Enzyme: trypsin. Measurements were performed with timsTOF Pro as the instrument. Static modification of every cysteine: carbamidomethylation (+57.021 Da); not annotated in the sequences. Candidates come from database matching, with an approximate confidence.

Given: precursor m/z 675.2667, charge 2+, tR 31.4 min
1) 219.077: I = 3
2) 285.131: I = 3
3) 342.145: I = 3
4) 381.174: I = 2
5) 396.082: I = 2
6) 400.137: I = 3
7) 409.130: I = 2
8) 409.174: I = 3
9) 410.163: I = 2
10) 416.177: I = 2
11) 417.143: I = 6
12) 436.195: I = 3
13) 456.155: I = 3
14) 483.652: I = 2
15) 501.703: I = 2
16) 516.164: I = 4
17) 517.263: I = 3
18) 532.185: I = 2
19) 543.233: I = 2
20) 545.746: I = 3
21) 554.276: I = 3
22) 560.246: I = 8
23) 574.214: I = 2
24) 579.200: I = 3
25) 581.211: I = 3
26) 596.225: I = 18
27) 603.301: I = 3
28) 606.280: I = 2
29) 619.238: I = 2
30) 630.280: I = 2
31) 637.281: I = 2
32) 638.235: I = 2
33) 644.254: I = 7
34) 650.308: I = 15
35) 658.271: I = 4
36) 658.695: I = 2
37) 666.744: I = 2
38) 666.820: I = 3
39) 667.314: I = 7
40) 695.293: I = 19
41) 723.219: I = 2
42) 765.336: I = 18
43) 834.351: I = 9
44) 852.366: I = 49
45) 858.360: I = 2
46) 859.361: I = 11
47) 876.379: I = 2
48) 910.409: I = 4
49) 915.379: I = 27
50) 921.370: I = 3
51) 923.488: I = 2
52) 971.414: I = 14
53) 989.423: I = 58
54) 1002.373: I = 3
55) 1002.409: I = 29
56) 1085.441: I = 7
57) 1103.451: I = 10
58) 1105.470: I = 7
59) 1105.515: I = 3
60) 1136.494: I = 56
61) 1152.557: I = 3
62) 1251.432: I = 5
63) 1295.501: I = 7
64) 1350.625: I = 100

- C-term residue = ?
  The residue is arginine (R).

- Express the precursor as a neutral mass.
  1348.519 Da = 2 × (m/z − 1.00728).

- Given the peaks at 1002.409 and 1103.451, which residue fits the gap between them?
  A residue mass of 101.048, that of threonine (T), matches the observed gap of 101.042.

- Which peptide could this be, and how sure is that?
  DMTSGYVCTCR [firm, 99%]

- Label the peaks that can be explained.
  219.077: a2
417.143: b4-H2O
436.195: y3
501.703: y8 2+
543.233: y9-H2O 2+
579.200: y4-NH3
596.225: y4
666.744: parent-NH3 2+
695.293: y5
858.360: y6
915.379: y7
1002.409: y8
1085.441: y9-H2O
1103.451: y9

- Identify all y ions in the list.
  y3, y4, y5, y6, y7, y8 and y9.

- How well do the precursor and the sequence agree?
  m/z (calc) = 675.2678; error = -1.6 ppm.

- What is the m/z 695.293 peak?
  The m/z 695.293 peak is y5, meaning the last 5 residues (VCTCR), charge 1+.